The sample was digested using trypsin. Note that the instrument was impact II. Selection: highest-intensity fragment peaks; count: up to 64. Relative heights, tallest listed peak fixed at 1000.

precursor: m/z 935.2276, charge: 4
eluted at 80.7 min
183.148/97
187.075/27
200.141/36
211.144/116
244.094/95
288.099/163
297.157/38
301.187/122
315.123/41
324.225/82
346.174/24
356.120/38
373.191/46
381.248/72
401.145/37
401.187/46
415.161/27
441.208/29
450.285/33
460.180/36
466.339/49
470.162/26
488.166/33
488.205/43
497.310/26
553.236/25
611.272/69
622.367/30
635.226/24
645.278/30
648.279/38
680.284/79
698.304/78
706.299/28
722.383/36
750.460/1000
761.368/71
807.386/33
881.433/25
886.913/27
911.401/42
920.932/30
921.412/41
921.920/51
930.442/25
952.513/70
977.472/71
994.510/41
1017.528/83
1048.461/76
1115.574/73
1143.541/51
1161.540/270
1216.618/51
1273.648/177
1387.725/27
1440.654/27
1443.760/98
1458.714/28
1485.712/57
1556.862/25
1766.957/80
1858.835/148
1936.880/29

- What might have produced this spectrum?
    (ac)-MNLSTANHHIPLNDGNSIPIIGLGTYSDPRPVPGK	0.99

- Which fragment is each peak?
  301.187 y3; 497.310 y5; 750.460 y7; 952.513 y9; 1115.574 y10; 1216.618 y11; 1273.648 y12; 1443.760 y14; 722.383 y14++; 1556.862 y15; 1766.957 y17; 288.099 b2; 401.187 b3; 911.401 b8; 1048.461 b9; 1161.540 b10; 1485.712 b13; 1858.835 b17; 1143.541 b10-H2O; 920.932 b17-H2O++; 921.412 b17-NH3++; 977.472 b18-H2O++; 373.191 a3; 183.148 IP-CO internal; 211.144 IP internal; 324.225 IPL internal; 381.248 PIIG internal; 611.272 PLNDGN internal; 921.920 b17-NH3++ isotope